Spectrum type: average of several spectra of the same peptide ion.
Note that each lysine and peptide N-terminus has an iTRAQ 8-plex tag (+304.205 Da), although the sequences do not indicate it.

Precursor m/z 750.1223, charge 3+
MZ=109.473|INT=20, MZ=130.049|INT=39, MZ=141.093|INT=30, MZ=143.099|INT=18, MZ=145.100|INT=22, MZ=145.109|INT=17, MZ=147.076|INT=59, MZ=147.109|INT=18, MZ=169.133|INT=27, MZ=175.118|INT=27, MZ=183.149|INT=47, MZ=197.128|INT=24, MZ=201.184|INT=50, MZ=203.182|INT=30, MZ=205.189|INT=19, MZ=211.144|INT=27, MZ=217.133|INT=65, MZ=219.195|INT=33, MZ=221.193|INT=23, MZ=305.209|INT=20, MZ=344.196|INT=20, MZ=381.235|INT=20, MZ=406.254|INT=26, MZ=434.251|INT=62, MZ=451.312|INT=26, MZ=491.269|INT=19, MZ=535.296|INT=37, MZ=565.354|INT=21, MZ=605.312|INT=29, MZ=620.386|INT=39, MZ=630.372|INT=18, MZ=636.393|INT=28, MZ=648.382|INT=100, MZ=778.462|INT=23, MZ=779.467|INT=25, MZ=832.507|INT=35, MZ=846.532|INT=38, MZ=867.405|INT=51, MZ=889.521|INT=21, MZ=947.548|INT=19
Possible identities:
1. ETLIAGGPFVLPLANK | 99%
Modified residues: only the fixed ones; Theoretical neutral mass: 2247.3452 Da; Intensity explained: 39%; Backbone bonds with an ion: 9 of 15; Protein match: 1-deoxy-D-xylulose 5-phosphate reductoisomerase, chloroplastic (DXR, Q9XFS9); Species: Arabidopsis thaliana
Annotated peaks: {"whole tag": 305.209, "PFV internal": 344.196, "a1": 406.254, "b1": 434.251, "y1": 451.312, "b2": 535.296, "y2": 565.354, "a3": 620.386, "b3-H2O": 630.372, "y3": 636.393, "b3": 648.382, "b5": 832.507, "y5": 846.532, "b6": 889.521}

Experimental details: Organism of origin: Arabidopsis thaliana. Fragmentation used: HCD.